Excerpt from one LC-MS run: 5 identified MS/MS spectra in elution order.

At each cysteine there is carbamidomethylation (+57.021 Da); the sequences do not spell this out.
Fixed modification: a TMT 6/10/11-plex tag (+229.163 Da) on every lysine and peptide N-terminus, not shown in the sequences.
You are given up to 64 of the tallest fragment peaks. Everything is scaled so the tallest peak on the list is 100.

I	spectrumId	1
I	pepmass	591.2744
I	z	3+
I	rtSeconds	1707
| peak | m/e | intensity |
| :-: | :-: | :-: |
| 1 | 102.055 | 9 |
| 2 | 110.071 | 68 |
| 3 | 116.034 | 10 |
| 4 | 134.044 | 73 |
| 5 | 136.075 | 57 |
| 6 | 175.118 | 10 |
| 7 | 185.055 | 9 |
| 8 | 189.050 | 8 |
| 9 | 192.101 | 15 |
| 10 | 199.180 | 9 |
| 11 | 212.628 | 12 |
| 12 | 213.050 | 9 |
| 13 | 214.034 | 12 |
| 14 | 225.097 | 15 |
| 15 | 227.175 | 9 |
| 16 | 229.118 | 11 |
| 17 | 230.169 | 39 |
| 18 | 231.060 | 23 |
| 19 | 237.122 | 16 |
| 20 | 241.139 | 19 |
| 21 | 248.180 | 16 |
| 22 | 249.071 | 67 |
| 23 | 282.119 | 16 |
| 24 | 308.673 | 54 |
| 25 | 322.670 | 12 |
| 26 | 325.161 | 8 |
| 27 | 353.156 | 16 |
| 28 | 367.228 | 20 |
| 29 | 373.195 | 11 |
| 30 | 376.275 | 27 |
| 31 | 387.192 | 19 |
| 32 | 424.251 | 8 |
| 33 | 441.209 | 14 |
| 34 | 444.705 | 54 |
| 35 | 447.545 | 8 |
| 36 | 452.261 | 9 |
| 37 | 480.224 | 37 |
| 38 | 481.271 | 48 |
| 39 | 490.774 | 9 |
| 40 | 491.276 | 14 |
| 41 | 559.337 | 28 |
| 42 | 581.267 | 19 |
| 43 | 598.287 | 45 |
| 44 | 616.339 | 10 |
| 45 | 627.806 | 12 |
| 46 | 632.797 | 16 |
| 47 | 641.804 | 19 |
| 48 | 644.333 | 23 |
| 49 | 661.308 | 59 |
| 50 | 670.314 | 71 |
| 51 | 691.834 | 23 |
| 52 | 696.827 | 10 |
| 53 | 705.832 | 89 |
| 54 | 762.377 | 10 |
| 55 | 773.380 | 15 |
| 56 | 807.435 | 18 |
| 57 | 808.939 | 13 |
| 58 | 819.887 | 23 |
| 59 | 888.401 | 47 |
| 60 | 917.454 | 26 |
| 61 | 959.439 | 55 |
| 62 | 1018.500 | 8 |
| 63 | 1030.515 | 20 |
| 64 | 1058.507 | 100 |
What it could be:
* HGGYEDAVHSGALDD: very strong
Formula: C72[13C]4H111N20[15N]O28
Intensity explained: 75%
Measured neutral mass: 1770.801 Da
Order not fixed by the main ion series: none
Matched peaks:
imm E	102.055
imm H	110.071
y1-H2O	116.034
y1	134.044
imm Y	136.075
b2++	212.628
HS internal	225.097
LD internal	229.118
whole tag	230.169
y2-H2O	231.060
b3++	241.139
y2	249.071
HSG internal	282.119
b4++	322.670
HSGA internal	353.156
b1	367.228
b5++	387.192
b2	424.251
b6++	444.705
b7++	480.224
b3	481.271
b9++	598.287
a4	616.339
b10-H2O++	632.797
b10++	641.804
b4	644.333
b11-H2O++	661.308
b11++	670.314
b12-H2O++	696.827
b12++	705.832
b13++	762.377
b5	773.380
b14++	819.887
b6	888.401
b7	959.439
a8	1030.515
b8	1058.507

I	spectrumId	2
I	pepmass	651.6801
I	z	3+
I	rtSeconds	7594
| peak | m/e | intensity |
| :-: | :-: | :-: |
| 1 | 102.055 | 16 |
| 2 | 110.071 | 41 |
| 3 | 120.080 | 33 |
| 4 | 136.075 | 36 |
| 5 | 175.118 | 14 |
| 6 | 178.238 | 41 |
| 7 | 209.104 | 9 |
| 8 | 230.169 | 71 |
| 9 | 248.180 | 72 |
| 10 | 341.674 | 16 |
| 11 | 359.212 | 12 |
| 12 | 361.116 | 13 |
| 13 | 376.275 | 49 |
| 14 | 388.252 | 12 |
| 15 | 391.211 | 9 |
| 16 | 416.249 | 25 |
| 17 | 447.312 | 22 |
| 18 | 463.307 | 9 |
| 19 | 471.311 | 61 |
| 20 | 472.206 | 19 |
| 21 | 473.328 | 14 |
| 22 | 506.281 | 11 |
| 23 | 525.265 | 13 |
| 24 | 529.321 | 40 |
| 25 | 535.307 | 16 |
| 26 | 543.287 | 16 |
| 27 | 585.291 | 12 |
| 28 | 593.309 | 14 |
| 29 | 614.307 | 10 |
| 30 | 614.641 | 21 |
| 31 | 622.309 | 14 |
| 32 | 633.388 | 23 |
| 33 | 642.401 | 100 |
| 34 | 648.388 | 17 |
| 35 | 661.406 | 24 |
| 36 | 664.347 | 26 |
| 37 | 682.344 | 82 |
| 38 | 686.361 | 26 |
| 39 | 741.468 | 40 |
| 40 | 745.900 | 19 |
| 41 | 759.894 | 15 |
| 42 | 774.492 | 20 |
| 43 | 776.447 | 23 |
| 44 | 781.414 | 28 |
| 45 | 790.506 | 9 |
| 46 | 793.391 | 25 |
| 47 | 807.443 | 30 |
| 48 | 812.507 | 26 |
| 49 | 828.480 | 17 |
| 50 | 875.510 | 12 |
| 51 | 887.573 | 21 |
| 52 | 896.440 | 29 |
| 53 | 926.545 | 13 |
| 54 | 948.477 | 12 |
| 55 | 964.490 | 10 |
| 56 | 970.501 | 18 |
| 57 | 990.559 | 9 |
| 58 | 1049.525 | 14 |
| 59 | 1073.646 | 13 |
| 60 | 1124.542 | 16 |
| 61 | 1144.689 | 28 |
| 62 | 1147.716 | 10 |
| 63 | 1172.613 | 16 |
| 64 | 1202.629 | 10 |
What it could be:
* IGELVANMDVPLHCR: very strong
Formula: C81[13C]4H142N23[15N]O24S2
Intensity explained: 38%
Measured neutral mass: 1952.018 Da
Order not fixed by the main ion series: I1-E3, H13-C14
Matched peaks:
imm E	102.055
imm H	110.071
y1	175.118
whole tag	230.169
y5++	341.674
NMD internal	361.116
y6++	391.211
y3	472.206
b3	529.321
y4	585.291
b4	642.401
y5	682.344
b5	741.468
y6	781.414
b6	812.507
y7	896.440
b7	926.545
b9	1172.613

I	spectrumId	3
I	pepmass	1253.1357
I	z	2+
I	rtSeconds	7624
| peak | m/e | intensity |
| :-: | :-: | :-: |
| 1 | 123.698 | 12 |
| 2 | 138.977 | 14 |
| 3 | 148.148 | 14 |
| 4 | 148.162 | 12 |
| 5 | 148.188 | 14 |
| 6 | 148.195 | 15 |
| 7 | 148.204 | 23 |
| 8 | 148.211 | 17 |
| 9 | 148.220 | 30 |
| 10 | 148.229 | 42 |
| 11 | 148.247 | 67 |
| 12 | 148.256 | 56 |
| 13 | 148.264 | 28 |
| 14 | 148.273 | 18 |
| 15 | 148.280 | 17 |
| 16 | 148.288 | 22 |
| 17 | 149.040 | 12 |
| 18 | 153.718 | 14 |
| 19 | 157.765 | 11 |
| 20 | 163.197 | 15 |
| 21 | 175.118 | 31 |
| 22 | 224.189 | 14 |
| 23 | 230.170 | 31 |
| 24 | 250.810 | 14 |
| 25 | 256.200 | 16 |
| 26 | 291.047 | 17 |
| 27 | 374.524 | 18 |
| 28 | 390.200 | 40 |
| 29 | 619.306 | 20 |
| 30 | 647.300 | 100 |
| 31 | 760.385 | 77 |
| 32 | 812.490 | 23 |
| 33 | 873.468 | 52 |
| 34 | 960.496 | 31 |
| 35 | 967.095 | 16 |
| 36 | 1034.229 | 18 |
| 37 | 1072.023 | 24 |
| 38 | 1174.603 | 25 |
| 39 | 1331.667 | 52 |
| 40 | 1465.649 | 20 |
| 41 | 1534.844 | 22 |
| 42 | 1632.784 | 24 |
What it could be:
* CQEILSVDCSASNPSQVLLR: strong
Formula: C101[13C]4H178N29[15N]O36S2
Intensity explained: 44%
Measured neutral mass: 2504.257 Da
Order not fixed by the main ion series: Q2-E3, V7-D8, C9-N13, P14-L19
Matched peaks:
y1	175.118
whole tag	230.170
b1	390.200
a3	619.306
b3	647.300
b4	760.385
y7	812.490
b5	873.468
b6	960.496
b8	1174.603
y12	1331.667
y15	1632.784

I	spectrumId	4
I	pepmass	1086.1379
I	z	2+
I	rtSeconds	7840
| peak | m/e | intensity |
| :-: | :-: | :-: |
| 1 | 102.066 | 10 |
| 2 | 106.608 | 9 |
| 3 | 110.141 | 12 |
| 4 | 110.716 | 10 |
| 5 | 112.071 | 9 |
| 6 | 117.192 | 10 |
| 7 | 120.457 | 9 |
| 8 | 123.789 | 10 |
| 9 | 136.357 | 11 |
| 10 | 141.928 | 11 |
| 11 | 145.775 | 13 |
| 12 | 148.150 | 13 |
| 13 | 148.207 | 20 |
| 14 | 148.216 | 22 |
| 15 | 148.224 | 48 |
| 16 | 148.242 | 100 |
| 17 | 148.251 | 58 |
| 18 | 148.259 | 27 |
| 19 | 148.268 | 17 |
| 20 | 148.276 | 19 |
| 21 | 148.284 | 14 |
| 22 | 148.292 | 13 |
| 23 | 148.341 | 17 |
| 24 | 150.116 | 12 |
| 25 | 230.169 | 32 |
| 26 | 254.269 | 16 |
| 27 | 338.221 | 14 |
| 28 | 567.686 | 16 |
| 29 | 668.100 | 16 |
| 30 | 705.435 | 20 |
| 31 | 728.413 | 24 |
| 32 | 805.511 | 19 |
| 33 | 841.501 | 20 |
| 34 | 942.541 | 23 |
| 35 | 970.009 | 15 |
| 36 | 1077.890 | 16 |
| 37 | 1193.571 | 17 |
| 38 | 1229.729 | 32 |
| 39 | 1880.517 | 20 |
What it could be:
* IQEQLTPSQIVSLEK: strong
Formula: C91[13C]8H169N21[15N]2O30
Intensity explained: 19%
Measured neutral mass: 2170.261 Da
Order not fixed by the main ion series: I1-Q4, P7-V11, S12-K15
Matched peaks:
whole tag	230.169
y4	705.435
b4	728.413
b5	841.501
b6	942.541
y9	1229.729

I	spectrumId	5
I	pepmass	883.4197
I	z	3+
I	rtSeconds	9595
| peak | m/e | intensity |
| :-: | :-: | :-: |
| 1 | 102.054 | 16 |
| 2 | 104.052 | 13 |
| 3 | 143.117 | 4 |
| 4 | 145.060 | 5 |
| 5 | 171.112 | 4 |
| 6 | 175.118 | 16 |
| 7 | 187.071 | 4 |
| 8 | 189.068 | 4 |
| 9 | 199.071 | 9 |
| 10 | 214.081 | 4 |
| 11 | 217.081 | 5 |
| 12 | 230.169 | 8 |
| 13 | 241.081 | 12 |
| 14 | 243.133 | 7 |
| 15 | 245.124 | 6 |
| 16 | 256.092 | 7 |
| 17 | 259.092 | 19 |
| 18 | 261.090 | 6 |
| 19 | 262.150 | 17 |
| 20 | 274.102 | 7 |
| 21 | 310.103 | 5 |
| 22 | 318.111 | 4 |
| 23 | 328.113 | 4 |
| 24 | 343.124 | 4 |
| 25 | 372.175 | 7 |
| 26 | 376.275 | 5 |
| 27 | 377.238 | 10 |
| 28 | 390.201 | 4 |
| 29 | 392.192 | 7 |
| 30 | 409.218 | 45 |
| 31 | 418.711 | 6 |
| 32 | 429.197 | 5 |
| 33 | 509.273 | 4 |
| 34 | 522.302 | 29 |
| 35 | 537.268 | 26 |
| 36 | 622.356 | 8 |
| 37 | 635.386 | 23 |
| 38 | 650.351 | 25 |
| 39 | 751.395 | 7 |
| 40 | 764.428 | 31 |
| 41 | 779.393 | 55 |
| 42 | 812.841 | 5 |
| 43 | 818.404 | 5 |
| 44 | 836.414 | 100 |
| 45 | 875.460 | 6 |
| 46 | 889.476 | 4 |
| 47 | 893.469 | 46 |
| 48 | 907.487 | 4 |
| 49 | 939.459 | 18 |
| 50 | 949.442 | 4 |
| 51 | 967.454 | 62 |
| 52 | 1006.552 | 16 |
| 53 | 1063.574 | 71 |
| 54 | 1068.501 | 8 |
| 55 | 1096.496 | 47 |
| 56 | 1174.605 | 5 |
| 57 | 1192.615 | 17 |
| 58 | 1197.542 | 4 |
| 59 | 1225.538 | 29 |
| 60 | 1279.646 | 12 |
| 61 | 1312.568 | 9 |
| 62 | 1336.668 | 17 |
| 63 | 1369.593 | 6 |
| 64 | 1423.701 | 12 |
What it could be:
* FCLEGMEESGSEGLEELIFSR: very strong
Formula: C111[13C]4H179N26[15N]O40S2
Intensity explained: 95%
Measured neutral mass: 2647.237 Da
Order not fixed by the main ion series: none
Matched peaks:
imm E	102.054
imm M	104.052
GL-CO internal	143.117
SG internal	145.060
GL internal	171.112
y1	175.118
EG internal	187.071
GM internal	189.068
ES-H2O internal	199.071
ES internal	217.081
whole tag	230.169
EE-H2O internal	241.081
LE internal	243.133
y2-NH3	245.124
ESG-H2O internal	256.092
EE internal	259.092
ME internal	261.090
y2	262.150
ESG internal	274.102
EGM internal	318.111
LEE internal	372.175
b1	377.238
y3-NH3	392.192
y3	409.218
EGLE internal	429.197
a2	509.273
y4	522.302
b2	537.268
a3	622.356
y5	635.386
b3	650.351
a4	751.395
y6	764.428
b4	779.393
b5-H2O	818.404
b5	836.414
y7-H2O	875.460
y7	893.469
a6	939.459
b6-H2O	949.442
b6	967.454
y8	1006.552
y9	1063.574
a7	1068.501
b7	1096.496
y10-H2O	1174.605
y10	1192.615
a8	1197.542
b8	1225.538
y11	1279.646
b9	1312.568
y12	1336.668
b10	1369.593
y13	1423.701

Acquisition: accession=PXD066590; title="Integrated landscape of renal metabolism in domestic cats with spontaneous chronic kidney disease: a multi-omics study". The sample is from Felis catus. Conditions of this sample: material: kidney cortex. Proteolysis was carried out with trypsin. Spectrometer: Orbitrap Fusion Lumos.